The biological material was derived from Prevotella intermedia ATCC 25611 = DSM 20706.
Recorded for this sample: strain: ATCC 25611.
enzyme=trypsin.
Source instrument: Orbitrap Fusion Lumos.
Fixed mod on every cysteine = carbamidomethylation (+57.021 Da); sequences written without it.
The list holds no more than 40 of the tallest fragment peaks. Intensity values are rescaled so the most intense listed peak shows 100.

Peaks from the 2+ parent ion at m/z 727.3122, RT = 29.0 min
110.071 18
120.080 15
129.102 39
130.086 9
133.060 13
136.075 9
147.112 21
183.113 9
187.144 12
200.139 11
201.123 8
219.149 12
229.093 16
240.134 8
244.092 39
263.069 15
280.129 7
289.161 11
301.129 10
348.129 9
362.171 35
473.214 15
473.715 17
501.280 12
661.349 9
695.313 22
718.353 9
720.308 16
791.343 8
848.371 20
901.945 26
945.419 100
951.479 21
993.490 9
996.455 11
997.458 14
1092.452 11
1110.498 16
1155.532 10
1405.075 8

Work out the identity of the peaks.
[(289.161, "y2"), (720.308, "y6"), (791.343, "y7"), (848.371, "y8"), (945.419, "y9"), (473.214, "y9++"), (1092.452, "y10"), (362.171, "b3"), (219.149, "a2"), (695.313, "p-CH4SO++"), (120.080, "immonium F"), (473.715, "y9++ M+1")]

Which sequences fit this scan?
1. VFDM(ox)PGAMNGENR 99%

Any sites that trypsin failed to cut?
Missed cleavages: none.

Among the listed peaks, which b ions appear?
b3.